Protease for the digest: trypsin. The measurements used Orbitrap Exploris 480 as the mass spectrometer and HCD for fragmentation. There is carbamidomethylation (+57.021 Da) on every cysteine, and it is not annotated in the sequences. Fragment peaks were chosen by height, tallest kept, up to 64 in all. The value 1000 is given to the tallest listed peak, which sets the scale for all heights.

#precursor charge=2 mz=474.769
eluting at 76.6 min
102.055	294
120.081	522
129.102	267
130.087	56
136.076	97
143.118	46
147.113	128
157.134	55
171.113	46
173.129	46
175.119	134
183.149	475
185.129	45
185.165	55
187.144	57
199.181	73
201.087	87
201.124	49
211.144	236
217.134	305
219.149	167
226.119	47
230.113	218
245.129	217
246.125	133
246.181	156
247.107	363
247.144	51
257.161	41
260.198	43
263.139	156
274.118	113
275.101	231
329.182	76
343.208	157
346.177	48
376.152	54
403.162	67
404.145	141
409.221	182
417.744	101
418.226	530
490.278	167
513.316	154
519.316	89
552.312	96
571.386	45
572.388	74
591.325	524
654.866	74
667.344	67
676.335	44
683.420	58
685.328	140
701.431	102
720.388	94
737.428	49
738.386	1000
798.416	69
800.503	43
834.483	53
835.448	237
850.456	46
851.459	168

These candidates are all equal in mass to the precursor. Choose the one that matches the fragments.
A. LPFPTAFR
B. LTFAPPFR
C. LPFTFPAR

Which one? C, LPFTFPAR. Ion types: b and y; matched: 6 for A, 3 for B and 8 for C.

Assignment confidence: 0.99
Assignments: y6 (738.386); y7^2+ (418.226); y5 (591.325); imm. F (120.081); a2 (183.149); internal PF-28 (217.134); y7 (835.448); b2 (211.144); internal PF (245.129); y7-18^2+ (409.221); y4 (490.278); y3 (343.208); y1 (175.119); y6-18 (720.388); internal PFT (346.177)